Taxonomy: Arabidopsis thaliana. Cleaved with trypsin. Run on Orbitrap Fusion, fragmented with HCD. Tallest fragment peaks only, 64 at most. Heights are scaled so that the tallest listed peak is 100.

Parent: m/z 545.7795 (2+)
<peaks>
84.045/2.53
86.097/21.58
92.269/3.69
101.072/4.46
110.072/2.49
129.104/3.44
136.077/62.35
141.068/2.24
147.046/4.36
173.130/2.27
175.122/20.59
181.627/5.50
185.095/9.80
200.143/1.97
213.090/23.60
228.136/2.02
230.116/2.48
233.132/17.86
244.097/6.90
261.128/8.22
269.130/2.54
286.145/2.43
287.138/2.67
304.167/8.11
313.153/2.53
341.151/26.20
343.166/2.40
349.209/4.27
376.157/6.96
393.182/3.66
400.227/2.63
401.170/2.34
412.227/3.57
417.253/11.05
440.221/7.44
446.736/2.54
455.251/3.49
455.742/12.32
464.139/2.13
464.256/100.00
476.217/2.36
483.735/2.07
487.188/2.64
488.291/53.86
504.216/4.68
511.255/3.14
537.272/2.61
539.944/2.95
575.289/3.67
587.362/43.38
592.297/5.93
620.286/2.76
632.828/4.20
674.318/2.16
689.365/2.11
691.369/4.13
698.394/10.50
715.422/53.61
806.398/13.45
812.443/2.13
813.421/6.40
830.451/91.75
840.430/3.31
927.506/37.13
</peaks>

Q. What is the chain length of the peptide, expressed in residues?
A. Its length is 9 residues.

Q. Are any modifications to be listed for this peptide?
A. Modifications to report: none.

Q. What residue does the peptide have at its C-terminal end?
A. Arginine (R).

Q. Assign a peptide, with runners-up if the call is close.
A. YPDQVALER
Confidence in the match: 99%
Runners-up: none close

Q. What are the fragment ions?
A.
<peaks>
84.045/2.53 [Imm-E-18]
86.097/21.58 [Imm-L/I]
92.269/3.69 [unknown]
101.072/4.46 [Imm-Q]
110.072/2.49 [unknown]
129.104/3.44 [unknown]
136.077/62.35 [Imm-Y]
141.068/2.24 [unknown]
147.046/4.36 [unknown]
173.130/2.27 [unknown]
175.122/20.59 [y1]
181.627/5.50 [unknown]
185.095/9.80 [internal PD-28]
200.143/1.97 [unknown]
213.090/23.60 [internal PD]
228.136/2.02 [unknown]
230.116/2.48 [unknown]
233.132/17.86 [a2]
244.097/6.90 [internal DQ]
261.128/8.22 [b2]
269.130/2.54 [unknown]
286.145/2.43 [unknown]
287.138/2.67 [y2-17]
304.167/8.11 [y2]
313.153/2.53 [unknown]
341.151/26.20 [internal PDQ]
343.166/2.40 [internal DQV]
349.209/4.27 [y6-18^2+]
376.157/6.96 [b3]
393.182/3.66 [unknown]
400.227/2.63 [y3-17]
401.170/2.34 [unknown]
412.227/3.57 [unknown]
417.253/11.05 [y3]
440.221/7.44 [internal PDQV]
446.736/2.54 [unknown]
455.251/3.49 [y8-18^2+]
455.742/12.32 [y8-17^2+]
464.139/2.13 [unknown]
464.256/100.00 [y8^2+]
476.217/2.36 [unknown]
483.735/2.07 [unknown]
487.188/2.64 [b4-17]
488.291/53.86 [y4]
504.216/4.68 [b4]
511.255/3.14 [unknown]
537.272/2.61 [precursor-17^2+]
539.944/2.95 [unknown]
575.289/3.67 [unknown]
587.362/43.38 [y5]
592.297/5.93 [unknown]
620.286/2.76 [unknown]
632.828/4.20 [unknown]
674.318/2.16 [unknown]
689.365/2.11 [unknown]
691.369/4.13 [unknown]
698.394/10.50 [y6-17]
715.422/53.61 [y6]
806.398/13.45 [unknown]
812.443/2.13 [y7-18]
813.421/6.40 [y7-17]
830.451/91.75 [y7]
840.430/3.31 [unknown]
927.506/37.13 [y8]
</peaks>

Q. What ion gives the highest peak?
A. m/z: 464.256 | Ion: y8^2+ | Description: the last 8 residues (PDQVALER), charge 2+